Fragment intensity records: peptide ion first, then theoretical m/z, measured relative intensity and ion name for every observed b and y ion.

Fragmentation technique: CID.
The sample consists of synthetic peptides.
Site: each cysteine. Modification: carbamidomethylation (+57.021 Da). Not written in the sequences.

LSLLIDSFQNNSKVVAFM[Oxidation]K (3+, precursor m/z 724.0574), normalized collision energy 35
294.148 <43> [y(2)]
306.165 <6> [y(5)++]
314.207 <687> [b(3)]
419.746 <37> [y(7)++]
427.292 <1307> [b(4)]
441.217 <160> [y(3)]
463.262 <116> [y(8)++]
512.254 <688> [y(4)]
520.284 <197> [y(9)++]
540.376 <985> [b(5)]
577.305 <561> [y(10)++]
611.322 <451> [y(5)]
641.335 <525> [y(11)++]
655.403 <448> [b(6)]
710.391 <289> [y(6)]
714.869 <859> [y(12)++]
730.891 <46> [b(13)++]
742.435 <134> [b(7)]
758.385 <2278> [y(13)++]
780.425 <214> [b(14)++]
815.898 <8335> [y(14)++]
829.959 <110> [b(15)++]
838.486 <5> [y(7)]
865.478 <178> [b(16)++]
872.440 <10000> [y(15)++]
889.503 <85> [b(8)]
925.518 <25> [y(8)]
928.982 <4482> [y(16)++]
1012.530 <76> [b(18)++]
1017.562 <90> [b(9)]
1029.040 <809> [y(18)++]
1039.560 <11> [y(9)]
1131.604 <42> [b(10)]
1153.603 <2> [y(10)]
1245.647 <42> [b(11)]
1332.679 <58> [b(12)]
1428.730 <2> [y(12)]
1559.843 <6> [b(14)]

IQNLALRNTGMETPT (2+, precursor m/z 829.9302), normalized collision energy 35
242.150 <95> [b(2)]
318.166 <1194> [y(3)]
356.193 <237> [b(3)]
405.253 <14> [b(7)++]
447.209 <377> [y(4)]
462.275 <9> [b(8)++]
469.277 <240> [b(4)]
540.314 <449> [b(5)]
541.309 <158> [b(10)++]
560.277 <248> [y(10)++]
578.249 <278> [y(5)]
606.830 <316> [b(11)++]
635.271 <634> [y(6)]
652.337 <63> [y(12)++]
653.398 <560> [b(6)]
671.351 <1078> [b(12)++]
709.359 <212> [y(13)++]
721.875 <8433> [b(13)++]
736.318 <388> [y(7)]
770.401 <1396> [b(14)++]
773.388 <140> [y(14)++]
809.499 <900> [b(7)]
850.361 <355> [y(8)]
923.542 <850> [b(8)]
1006.462 <1328> [y(9)]
1024.590 <2179> [b(9)]
1081.611 <1043> [b(10)]
1119.546 <861> [y(10)]
1190.583 <866> [y(11)]
1212.652 <2700> [b(11)]
1303.667 <213> [y(12)]
1341.694 <4448> [b(12)]
1417.710 <439> [y(13)]
1442.742 <10000> [b(13)]
1539.795 <5> [b(14)]

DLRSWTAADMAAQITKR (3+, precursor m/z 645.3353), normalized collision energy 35
193.113 <78> [b(3)++]
229.118 <679> [b(2)]
259.176 <283> [y(4)++]
303.214 <1942> [y(2)]
323.206 <532> [y(5)++]
358.724 <2488> [y(6)++]
380.193 <1270> [b(6)++]
385.219 <2146> [b(3)]
394.243 <2662> [y(7)++]
404.262 <3533> [y(3)]
415.711 <1775> [b(7)++]
451.230 <2060> [b(8)++]
459.763 <4691> [y(8)++]
472.251 <1363> [b(4)]
508.743 <4190> [b(9)++]
517.277 <7919> [y(9)++]
517.346 <7919> [y(4)]
552.795 <3635> [y(10)++]
574.264 <2553> [b(10)++]
588.314 <5423> [y(11)++]
609.782 <4100> [b(11)++]
638.838 <4887> [y(12)++]
658.331 <2578> [b(5)]
709.330 <1944> [b(13)++]
716.441 <10000> [y(6)]
731.877 <2318> [y(13)++]
765.872 <3296> [b(14)++]
775.393 <4761> [y(14)++]
787.478 <6412> [y(7)]
830.416 <3210> [b(7)]
853.444 <9429> [y(15)++]
880.443 <5501> [b(16)++]
901.453 <4507> [b(8)]
909.986 <1436> [y(16)++]
918.519 <2786> [y(8)]
1016.480 <5974> [b(9)]
1033.546 <2257> [y(9)]
1104.583 <598> [y(10)]
1147.520 <1137> [b(10)]
1175.620 <364> [y(11)]
1218.557 <1116> [b(11)]
1276.668 <70> [y(12)]
1289.594 <413> [b(12)]
1417.653 <331> [b(13)]
1530.737 <106> [b(14)]

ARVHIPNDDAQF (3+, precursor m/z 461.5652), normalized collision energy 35
164.111 <1> [b(3)++]
166.086 <1056> [y(1)]
228.146 <21> [b(2)]
232.640 <10> [b(4)++]
289.182 <19> [b(5)++]
294.145 <315> [y(2)]
327.214 <22> [b(3)]
365.182 <167> [y(3)]
394.730 <66> [b(7)++]
452.243 <546> [b(8)++]
464.273 <11> [b(4)]
480.209 <18> [y(4)]
509.757 <301> [b(9)++]
528.741 <13> [y(9)++]
545.275 <2452> [b(10)++]
577.357 <131> [b(5)]
578.275 <23> [y(10)++]
595.236 <93> [y(5)]
609.305 <10000> [b(11)++]
656.326 <5> [y(11)++]
674.410 <7> [b(6)]
709.279 <4> [y(6)]
788.453 <24> [b(7)]
806.332 <4> [y(7)]
903.480 <30> [b(8)]
919.416 <1> [y(8)]
1018.506 <11> [b(9)]
1089.544 <6> [b(10)]

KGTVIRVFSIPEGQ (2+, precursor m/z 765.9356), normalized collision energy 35
287.171 <51> [b(3)]
333.140 <90> [y(3)]
386.240 <53> [b(4)]
430.193 <5713> [y(4)]
451.285 <32> [b(8)++]
494.801 <50> [b(9)++]
499.324 <103> [b(5)]
516.777 <25> [y(9)++]
543.277 <548> [y(5)]
551.343 <232> [b(10)++]
573.319 <50> [y(10)++]
599.869 <175> [b(11)++]
622.854 <45> [y(11)++]
630.309 <153> [y(6)]
655.425 <410> [b(6)]
664.390 <1375> [b(12)++]
673.377 <95> [y(12)++]
692.901 <898> [b(13)++]
701.888 <315> [y(13)++]
754.493 <353> [b(7)]
777.378 <27> [y(7)]
876.446 <91> [y(8)]
901.562 <992> [b(8)]
988.594 <292> [b(9)]
1032.547 <304> [y(9)]
1101.678 <10000> [b(10)]
1145.631 <209> [y(10)]
1198.731 <11> [b(11)]
1244.700 <55> [y(11)]
1327.773 <131> [b(12)]
1345.747 <56> [y(12)]
1384.795 <229> [b(13)]
1402.769 <370> [y(13)]

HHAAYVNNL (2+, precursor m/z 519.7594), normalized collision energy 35
209.103 <37> [b(4)++]
246.145 <1425> [y(2)]
275.125 <639> [b(2)]
290.635 <46> [b(5)++]
340.169 <249> [b(6)++]
346.162 <265> [b(3)]
360.188 <2299> [y(3)]
397.191 <2119> [b(7)++]
417.199 <1627> [b(4)]
451.230 <28> [y(8)++]
454.212 <10000> [b(8)++]
459.256 <1533> [y(4)]
580.263 <3005> [b(5)]
622.320 <1124> [y(5)]
679.331 <5776> [b(6)]
693.357 <218> [y(6)]
764.394 <278> [y(7)]
793.374 <3657> [b(7)]
901.453 <28> [y(8)]
907.417 <505> [b(8)]

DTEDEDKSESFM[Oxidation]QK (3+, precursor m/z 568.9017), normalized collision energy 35
217.082 <815> [b(2)]
275.171 <153> [y(2)]
285.141 <118> [y(4)++]
328.657 <826> [y(5)++]
346.124 <170> [b(3)]
393.179 <127> [y(6)++]
417.162 <85> [b(7)++]
422.207 <506> [y(3)]
436.695 <235> [y(7)++]
460.678 <190> [b(8)++]
461.151 <312> [b(4)]
500.742 <249> [y(8)++]
525.199 <1530> [b(9)++]
558.255 <875> [y(9)++]
569.275 <19> [y(4)]
590.194 <200> [b(5)]
622.777 <1085> [y(10)++]
642.249 <109> [b(11)++]
656.307 <2756> [y(5)]
680.290 <5298> [y(11)++]
705.221 <229> [b(6)]
715.767 <174> [b(12)++]
744.812 <10000> [y(12)++]
779.796 <160> [b(13)++]
785.350 <309> [y(6)]
795.335 <64> [y(13)++]
833.316 <301> [b(7)]
872.382 <156> [y(7)]
920.348 <205> [b(8)]
1000.477 <15> [y(8)]
1049.391 <217> [b(9)]
1136.423 <44> [b(10)]
1283.491 <7> [b(11)]

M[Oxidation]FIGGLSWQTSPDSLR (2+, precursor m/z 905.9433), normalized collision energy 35
288.203 <174> [y(2)]
295.111 <767> [b(2)]
375.235 <1953> [y(3)]
408.195 <2656> [b(3)]
452.230 <19> [y(8)++]
465.217 <326> [b(4)]
490.262 <235> [y(4)]
522.238 <646> [b(5)]
545.270 <89> [y(9)++]
587.315 <8984> [y(5)]
635.322 <1925> [b(6)]
645.328 <349> [y(11)++]
673.839 <36> [y(12)++]
674.347 <6919> [y(6)]
702.349 <305> [y(13)++]
722.354 <1109> [b(7)]
758.891 <2358> [y(14)++]
775.394 <7563> [y(7)]
832.426 <231> [y(15)++]
903.453 <3> [y(8)]
908.433 <116> [b(8)]
1036.492 <1907> [b(9)]
1089.532 <5845> [y(9)]
1137.540 <2023> [b(10)]
1176.564 <10000> [y(10)]
1224.572 <2474> [b(11)]
1289.648 <1262> [y(11)]
1321.625 <55> [b(12)]
1346.670 <2129> [y(12)]
1403.691 <8057> [y(13)]
1436.651 <687> [b(13)]
1516.775 <1304> [y(14)]
1523.683 <147> [b(14)]
1636.768 <566> [b(15)]
1663.844 <70> [y(15)]

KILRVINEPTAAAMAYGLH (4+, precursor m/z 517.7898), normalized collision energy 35
156.077 <667> [y(1)]
171.129 <47> [b(4)+++]
178.139 <19> [b(3)++]
204.151 <43> [b(5)+++]
241.846 <190> [b(6)+++]
242.186 <190> [b(2)]
245.126 <144> [y(4)++]
256.189 <22> [b(4)++]
269.161 <262> [y(2)]
280.645 <399> [y(5)++]
326.182 <1257> [y(3)]
346.165 <1230> [y(6)++]
355.226 <331> [b(9)+++]
355.270 <331> [b(3)]
362.266 <175> [b(6)++]
381.684 <581> [y(7)++]
388.908 <215> [b(10)+++]
412.587 <238> [b(11)+++]
417.202 <449> [y(8)++]
419.287 <335> [b(7)++]
436.266 <1545> [b(12)+++]
459.945 <3530> [b(13)+++]
489.246 <5562> [y(4)]
503.625 <2542> [b(14)+++]
511.371 <636> [b(4)]
527.304 <1516> [b(15)+++]
532.335 <150> [b(9)++]
551.771 <100> [y(11)++]
560.283 <3179> [y(5)]
581.659 <875> [b(16)+++]
582.859 <666> [b(10)++]
600.666 <650> [b(17)+++]
609.658 <533> [y(17)+++]
610.440 <195> [b(5)]
616.292 <316> [y(12)++]
618.377 <1603> [b(11)++]
638.361 <208> [b(18)+++]
647.352 <418> [y(18)+++]
653.896 <3557> [b(12)++]
673.314 <94> [y(13)++]
689.414 <10000> [b(13)++]
691.323 <1995> [y(6)]
723.524 <42> [b(6)]
754.935 <3684> [b(14)++]
762.360 <423> [y(7)]
779.390 <89> [y(15)++]
790.453 <1642> [b(15)++]
833.397 <39> [y(8)]
837.567 <9> [b(7)]
857.441 <55> [y(16)++]
900.495 <109> [b(17)++]
904.435 <128> [y(9)]

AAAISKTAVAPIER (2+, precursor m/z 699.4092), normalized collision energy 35
214.119 <542> [b(3)]
304.162 <62> [y(2)]
327.203 <579> [b(4)]
378.224 <8> [y(7)++]
407.245 <3> [b(9)++]
414.235 <756> [b(5)]
417.246 <60> [y(3)]
442.764 <4> [b(10)++]
491.290 <4> [b(11)++]
492.795 <499> [y(9)++]
514.298 <3271> [y(4)]
536.311 <886> [y(10)++]
542.330 <660> [b(6)]
585.336 <4521> [y(5)]
592.854 <970> [y(11)++]
612.353 <14> [b(13)++]
628.372 <1179> [y(12)++]
643.377 <1589> [b(7)]
663.891 <268> [y(13)++]
684.404 <3252> [y(6)]
714.414 <704> [b(8)]
755.441 <4270> [y(7)]
813.483 <1686> [b(9)]
856.489 <10000> [y(8)]
884.520 <1389> [b(10)]
981.573 <27> [b(11)]
984.584 <2046> [y(9)]
1071.616 <3848> [y(10)]
1094.657 <60> [b(12)]
1184.700 <196> [y(11)]
1223.699 <320> [b(13)]
1255.737 <52> [y(12)]

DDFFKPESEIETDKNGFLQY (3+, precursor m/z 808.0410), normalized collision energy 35
231.061 <20> [b(2)]
310.140 <848> [y(2)]
327.150 <82> [b(5)++]
378.130 <302> [b(3)]
423.224 <723> [y(3)]
435.229 <94> [y(7)++]
440.198 <73> [b(7)++]
525.198 <530> [b(4)]
543.267 <310> [y(9)++]
548.235 <327> [b(9)++]
570.292 <385> [y(4)]
604.777 <852> [b(10)++]
627.314 <1117> [y(5)]
653.293 <945> [b(5)]
664.330 <673> [y(11)++]
669.298 <1466> [b(11)++]
719.822 <685> [b(12)++]
728.851 <564> [y(12)++]
750.346 <775> [b(6)]
772.367 <762> [y(13)++]
777.336 <938> [b(13)++]
836.889 <184> [y(14)++]
841.383 <1003> [b(14)++]
869.452 <456> [y(7)]
879.388 <202> [b(7)]
885.415 <421> [y(15)++]
898.405 <1209> [b(15)++]
926.915 <2391> [b(16)++]
949.463 <243> [y(16)++]
966.420 <264> [b(8)]
984.479 <707> [y(8)]
1000.450 <10000> [b(17)++]
1022.997 <154> [y(17)++]
1056.992 <7695> [b(18)++]
1085.526 <674> [y(9)]
1095.463 <1169> [b(9)]
1096.531 <678> [y(18)++]
1121.021 <6309> [b(19)++]
1154.044 <79> [y(19)++]
1208.547 <671> [b(10)]
1214.569 <231> [y(10)]
1337.590 <350> [b(11)]
1438.637 <103> [b(12)]
1553.664 <199> [b(13)]
1681.759 <15> [b(14)]

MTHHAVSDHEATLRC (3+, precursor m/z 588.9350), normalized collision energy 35
179.048 <629> [y(1)]
233.095 <233> [b(2)]
275.144 <877> [y(4)++]
335.150 <1214> [y(2)]
339.163 <135> [b(6)++]
370.154 <1706> [b(3)]
375.184 <155> [y(6)++]
382.679 <121> [b(7)++]
440.193 <514> [b(8)++]
443.714 <4664> [y(7)++]
448.234 <1213> [y(3)]
507.213 <1691> [b(4)]
508.722 <5359> [b(9)++]
544.743 <2648> [y(9)++]
549.281 <4526> [y(4)]
573.243 <7042> [b(10)++]
578.250 <3620> [b(5)]
594.277 <739> [y(10)++]
608.762 <2597> [b(11)++]
620.318 <9183> [y(5)]
629.796 <4868> [y(11)++]
659.286 <1280> [b(12)++]
677.319 <1718> [b(6)]
698.325 <10000> [y(12)++]
715.828 <302> [b(13)++]
749.361 <5781> [y(6)]
764.351 <462> [b(7)]
766.855 <5609> [y(13)++]
793.878 <1444> [b(14)++]
879.378 <2872> [b(8)]
886.420 <839> [y(7)]
1001.447 <336> [y(8)]
1088.479 <585> [y(9)]
1187.547 <433> [y(10)]
1258.584 <62> [y(11)]